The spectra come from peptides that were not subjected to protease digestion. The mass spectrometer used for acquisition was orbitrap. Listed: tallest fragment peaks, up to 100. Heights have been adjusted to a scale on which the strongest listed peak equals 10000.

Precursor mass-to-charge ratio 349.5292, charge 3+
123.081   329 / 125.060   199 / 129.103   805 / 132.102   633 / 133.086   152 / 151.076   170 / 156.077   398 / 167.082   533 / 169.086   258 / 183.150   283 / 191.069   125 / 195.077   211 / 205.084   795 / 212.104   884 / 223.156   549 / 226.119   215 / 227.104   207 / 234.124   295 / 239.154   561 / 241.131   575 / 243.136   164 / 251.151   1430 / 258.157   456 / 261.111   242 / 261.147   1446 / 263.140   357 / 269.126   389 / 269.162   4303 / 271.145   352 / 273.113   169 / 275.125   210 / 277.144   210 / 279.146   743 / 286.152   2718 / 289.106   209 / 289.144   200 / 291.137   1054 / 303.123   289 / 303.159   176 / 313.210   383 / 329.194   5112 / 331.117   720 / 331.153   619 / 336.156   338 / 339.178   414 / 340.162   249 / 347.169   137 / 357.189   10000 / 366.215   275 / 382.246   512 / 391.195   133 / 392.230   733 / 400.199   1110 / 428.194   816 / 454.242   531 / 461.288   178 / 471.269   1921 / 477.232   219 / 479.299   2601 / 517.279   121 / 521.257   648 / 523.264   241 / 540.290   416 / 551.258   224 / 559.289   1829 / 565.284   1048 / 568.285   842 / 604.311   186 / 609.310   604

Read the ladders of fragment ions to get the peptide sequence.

The 3+ precursor at m/z 349.5292 corresponds to a neutral mass of 1045.566 Da.

The y ladder begins at 19.018 (water plus a proton) and is read from the C-terminus:
y1 132.102: +113.084 = L/I
y2 269.162: +137.060 = H
y3 382.246: +113.084 = L/I
y4 479.299: +97.053 = P
Delta mass, final y ion to intact peptide (MH+): 567.27 = unidentified residues

b ladder, read from the N-terminal end, beginning with a proton (1.007):
b2 286.152: +285.145 = possibly E + R, or V + W (order not shown)
b3 357.189: +71.037 = A
b4 454.242: +97.053 = P
b5 568.285: +114.043 = N

Combined: [285.145 Da]APNPLHL. These steps give only the mass of each gap. L stands for leucine or isoleucine, which have the same mass.

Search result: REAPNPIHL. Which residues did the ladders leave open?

285.145: RE, 285.144 by calculation
Peptide mass: 1045.567 Da (calculated).

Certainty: 0.99
Identified fragments:
  132.102 y1
  212.104 int(PN)
  251.151 y2-18
  258.157 a2
  269.126 b2-17
  269.162 y2
  286.152 b2
  329.194 a3
  339.178 b3-18
  340.162 b3-17
  357.189 b3
  382.246 y3
  454.242 b4
  461.288 y4-18
  479.299 y4
  540.290 a5
  551.258 b5-17
  568.285 b5